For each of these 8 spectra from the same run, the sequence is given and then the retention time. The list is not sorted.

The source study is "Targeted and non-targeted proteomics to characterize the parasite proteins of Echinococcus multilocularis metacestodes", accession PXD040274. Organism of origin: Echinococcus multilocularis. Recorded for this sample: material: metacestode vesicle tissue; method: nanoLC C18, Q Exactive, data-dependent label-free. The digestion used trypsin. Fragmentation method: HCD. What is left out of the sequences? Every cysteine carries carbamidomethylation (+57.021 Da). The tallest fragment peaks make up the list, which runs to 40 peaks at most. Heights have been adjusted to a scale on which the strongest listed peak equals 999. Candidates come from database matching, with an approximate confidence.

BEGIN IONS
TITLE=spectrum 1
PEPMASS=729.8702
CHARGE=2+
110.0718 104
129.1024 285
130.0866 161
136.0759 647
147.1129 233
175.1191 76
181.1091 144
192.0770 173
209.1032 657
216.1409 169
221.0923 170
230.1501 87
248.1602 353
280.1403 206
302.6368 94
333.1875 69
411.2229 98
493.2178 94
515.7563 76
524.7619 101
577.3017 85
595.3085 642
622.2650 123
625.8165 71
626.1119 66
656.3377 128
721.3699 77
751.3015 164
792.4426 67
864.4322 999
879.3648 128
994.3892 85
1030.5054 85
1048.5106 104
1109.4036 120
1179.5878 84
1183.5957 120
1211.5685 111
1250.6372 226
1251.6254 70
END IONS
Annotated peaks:
y1+ +K 147.1129
y2+ +T 248.1602
y3+ +Y 411.2229
y5+ +PS 595.3085
y11+ 1250.6372
y11++ 625.8165
b2+ +AH 209.1032
b3+ +A 280.1403
b8+ 864.4322
b10+ +PS 1048.5106
b10++ 524.7619
y1-H2O+ 129.1024
y1-NH3+ 130.0866
y2-H2O+ 230.1501
y5-H2O+ 577.3017
b10-H2O+ 1030.5054
b10-H2O++ 515.7563
a2+ 181.1091
imm. H 110.0718
imm. Y 136.0759
Best hit: AHAAIREDPSYTK (prob. 99%)
Likely interfering peptide: YGEDDQEECSAR (2+), giving y1+ 175.1191, b2+ 221.0923, y3+ 333.1875, y4+ 493.2178, y5+ 622.2650, y6+ 751.3015, y7+ 879.3648, y8+ 994.3892
Recorded at 15.0 min

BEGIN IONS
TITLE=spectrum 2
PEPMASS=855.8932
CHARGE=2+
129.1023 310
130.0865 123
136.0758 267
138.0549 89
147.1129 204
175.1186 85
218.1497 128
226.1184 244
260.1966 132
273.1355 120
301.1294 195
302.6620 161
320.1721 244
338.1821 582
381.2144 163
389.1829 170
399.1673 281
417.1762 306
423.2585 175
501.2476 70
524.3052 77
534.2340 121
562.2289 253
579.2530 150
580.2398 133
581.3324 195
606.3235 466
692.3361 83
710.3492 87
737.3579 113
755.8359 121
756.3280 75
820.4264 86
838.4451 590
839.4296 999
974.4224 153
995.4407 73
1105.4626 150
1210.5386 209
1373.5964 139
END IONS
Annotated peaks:
y1+ +K 147.1129
y2+ +A 218.1497
y3+ +Y 381.2144
y5+ +PQ 606.3235
y6+ +M 737.3579
y8+ +EE 995.4407
y10+ +SQ 1210.5386
y11+ +Y 1373.5964
y12++ +H 755.8359
b3+ +SLH 338.1821
b4+ +Y 501.2476
b8+ 974.4224
b9+ +M 1105.4626
y1-H2O+ 129.1023
y1-NH3+ 130.0865
b3-H2O+ 320.1721
int(PQY) 389.1829
imm. Y 136.0758
Best hit: SLHYSQEEMPQYAK (prob. 99%)
Recorded at 23.5 min

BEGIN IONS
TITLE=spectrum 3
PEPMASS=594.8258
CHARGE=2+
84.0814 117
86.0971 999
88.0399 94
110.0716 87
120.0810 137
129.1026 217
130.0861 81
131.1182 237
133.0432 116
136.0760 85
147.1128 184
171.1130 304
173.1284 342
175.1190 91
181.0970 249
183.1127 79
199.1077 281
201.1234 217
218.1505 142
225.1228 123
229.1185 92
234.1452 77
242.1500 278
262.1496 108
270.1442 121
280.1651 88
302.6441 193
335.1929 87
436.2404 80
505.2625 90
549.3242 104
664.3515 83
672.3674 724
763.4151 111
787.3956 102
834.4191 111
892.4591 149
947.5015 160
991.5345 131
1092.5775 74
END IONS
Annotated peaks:
y1+ +K 147.1128
y2+ +A 218.1505
y5+ +SEA 505.2625
y8+ +TEV 834.4191
y9+ +L 947.5015
b2+ +LQ 242.1500
y1-H2O+ 129.1026
y1-NH3+ 130.0861
y2-NH3+ 201.1234
b2-NH3+ 225.1228
imm. K-NH3 84.0814
imm. L/I 86.0971
Best hit: LQLTEVSEAAK (prob. 99%)
Recorded at 25.4 min

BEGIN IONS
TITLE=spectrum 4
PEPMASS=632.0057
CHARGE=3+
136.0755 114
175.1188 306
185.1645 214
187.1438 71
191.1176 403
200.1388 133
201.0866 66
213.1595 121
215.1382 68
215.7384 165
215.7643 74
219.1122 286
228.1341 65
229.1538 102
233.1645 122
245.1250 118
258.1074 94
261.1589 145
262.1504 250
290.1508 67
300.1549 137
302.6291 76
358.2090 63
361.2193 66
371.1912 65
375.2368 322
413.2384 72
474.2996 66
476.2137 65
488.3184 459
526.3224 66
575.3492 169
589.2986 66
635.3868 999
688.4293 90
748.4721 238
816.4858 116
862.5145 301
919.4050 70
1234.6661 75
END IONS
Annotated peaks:
y1+ +R 175.1188
y2+ +S 262.1504
y3+ +I 375.2368
y4+ +L 488.3184
y5+ +F 635.3868
y6+ +I 748.4721
y7+ +N 862.5145
y11+ 1234.6661
b2+ +AF 219.1122
b3+ +A 290.1508
b5+ +GE 476.2137
b6+ +L 589.2986
b10+ 919.4050
y2-NH3+ 245.1250
y3-NH3+ 358.2090
a2+ 191.1176
int(LN-CO) 200.1388
int(LN) 228.1341
int(IF-CO) 233.1645
int(AGE) 258.1074
int(IF) 261.1589
int(GEL) 300.1549
int(AGEL) 371.1912
Best hit: AFAGELASDGLNIFLISR (prob. 99%)
Recorded at 48.0 min

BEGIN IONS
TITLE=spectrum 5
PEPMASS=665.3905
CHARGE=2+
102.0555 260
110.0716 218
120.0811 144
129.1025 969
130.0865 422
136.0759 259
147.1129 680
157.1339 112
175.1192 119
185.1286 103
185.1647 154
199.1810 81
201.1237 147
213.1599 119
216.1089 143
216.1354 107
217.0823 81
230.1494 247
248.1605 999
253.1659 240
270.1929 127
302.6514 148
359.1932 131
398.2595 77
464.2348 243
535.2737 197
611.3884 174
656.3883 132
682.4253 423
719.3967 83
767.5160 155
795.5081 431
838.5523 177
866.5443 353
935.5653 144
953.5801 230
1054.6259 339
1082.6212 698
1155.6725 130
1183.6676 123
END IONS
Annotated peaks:
y1+ +K 147.1129
y2+ +T 248.1605
y4+ +SE 464.2348
y5+ +A 535.2737
y7+ +AI 719.3967
b2+ +LR 270.1929
b5+ +LVE 611.3884
b6+ +A 682.4253
b7+ +I 795.5081
b7++ 398.2595
b8+ +A 866.5443
b9+ +S 953.5801
b10+ +E 1082.6212
b11+ +T 1183.6676
y1-H2O+ 129.1025
y1-NH3+ 130.0865
y2-H2O+ 230.1494
y3-H2O+ 359.1932
b2-NH3+ 253.1659
b9-H2O+ 935.5653
a7+ 767.5160
a8+ 838.5523
a10+ 1054.6259
a11+ 1155.6725
p-H2O++ 656.3883
int(AI-CO) 157.1339
int(AI) 185.1286
int(LV-CO) 185.1647
int(LV) 213.1599
int(SE) 217.0823
imm. E 102.0555
Best hit: LRLVEAIASETK (prob. 99%)
Recorded at 29.2 min

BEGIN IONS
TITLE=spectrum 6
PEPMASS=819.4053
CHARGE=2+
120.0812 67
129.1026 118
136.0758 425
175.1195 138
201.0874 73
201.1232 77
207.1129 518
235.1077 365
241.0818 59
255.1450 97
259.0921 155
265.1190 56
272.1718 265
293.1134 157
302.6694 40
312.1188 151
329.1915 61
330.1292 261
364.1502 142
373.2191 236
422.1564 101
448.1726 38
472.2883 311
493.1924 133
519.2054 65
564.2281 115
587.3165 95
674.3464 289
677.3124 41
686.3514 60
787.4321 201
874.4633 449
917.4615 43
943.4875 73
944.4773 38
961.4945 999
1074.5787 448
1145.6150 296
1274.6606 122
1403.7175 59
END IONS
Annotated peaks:
y1+ +R 175.1195
y2+ +P 272.1718
y3+ +T 373.2191
y4+ +V 472.2883
y5+ +D 587.3165
y6+ +S 674.3464
y7+ +L 787.4321
y8+ +S 874.4633
y9+ +S 961.4945
y10+ +L 1074.5787
y11+ +A 1145.6150
y12+ +E 1274.6606
b2+ +AY 235.1077
b3+ +E 364.1502
b4+ +E 493.1924
b5+ +A 564.2281
b6+ +L 677.3124
y2-NH3+ 255.1450
y9-H2O+ 943.4875
a2+ 207.1129
int(EA) 201.0874
int(LS) 201.1232
int(EE-H2O) 241.0818
int(EE) 259.0921
int(YE-CO) 265.1190
int(YE) 293.1134
int(EEA-H2O) 312.1188
int(EEA) 330.1292
int(YEE) 422.1564
imm. Y 136.0758
Best hit: AYEEALSSLSDVTPR (prob. 99%)
Recorded at 33.5 min

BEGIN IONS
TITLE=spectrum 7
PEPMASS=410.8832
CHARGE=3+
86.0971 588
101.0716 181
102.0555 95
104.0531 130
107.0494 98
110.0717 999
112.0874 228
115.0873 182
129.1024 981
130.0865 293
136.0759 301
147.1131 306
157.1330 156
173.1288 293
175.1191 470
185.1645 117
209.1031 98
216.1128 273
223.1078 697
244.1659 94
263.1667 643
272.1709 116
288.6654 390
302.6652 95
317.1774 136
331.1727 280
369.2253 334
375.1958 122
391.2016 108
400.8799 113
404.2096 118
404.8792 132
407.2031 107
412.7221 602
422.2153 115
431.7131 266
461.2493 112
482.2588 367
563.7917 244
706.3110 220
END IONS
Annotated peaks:
y1+ +R 175.1191
y2+ +P 272.1709
y3+ +P 369.2253
y4++ +R 263.1667
y7++ +PSD 412.7221
b3+ +SYR 407.2031
b6+ +PSD 706.3110
b7++ +R 431.7131
y7-NH3++ 404.2096
y8-NH3++ 482.2588
y9-NH3++ 563.7917
a2+ 223.1078
p-H2O+++ 404.8792
imm. R-NH3 112.0874
imm. Y 136.0759
Best hit: SYRPSDRPPR (prob. 99%)
Recorded at 14.1 min

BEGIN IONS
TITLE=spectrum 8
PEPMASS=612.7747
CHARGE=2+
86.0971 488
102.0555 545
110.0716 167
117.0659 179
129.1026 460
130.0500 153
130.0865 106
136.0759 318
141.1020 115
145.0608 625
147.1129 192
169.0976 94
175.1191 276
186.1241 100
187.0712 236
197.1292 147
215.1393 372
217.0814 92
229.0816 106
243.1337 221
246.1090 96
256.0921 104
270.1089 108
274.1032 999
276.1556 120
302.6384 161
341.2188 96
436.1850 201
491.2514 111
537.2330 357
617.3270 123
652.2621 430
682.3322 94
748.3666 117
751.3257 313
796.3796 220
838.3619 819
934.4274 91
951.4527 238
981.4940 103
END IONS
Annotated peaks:
y1+ +K 147.1129
y2+ +E 276.1556
y3+ +C 436.1850
y4+ +T 537.2330
y5+ +D 652.2621
y6+ +V 751.3257
y7+ +S 838.3619
y8+ +L 951.4527
b2+ +SG 145.0608
b3+ +E 274.1032
y1-H2O+ 129.1026
y1-NH3+ 130.0865
y8-NH3+ 934.4274
b3-H2O+ 256.0921
a2+ 117.0659
a3+ 246.1090
int(GE) 187.0712
int(EL-CO) 215.1393
int(DT) 217.0814
int(EL) 243.1337
imm. L/I 86.0971
imm. E 102.0555
Best hit: SGELSVDTCEK (prob. 99%)
Recorded at 18.3 min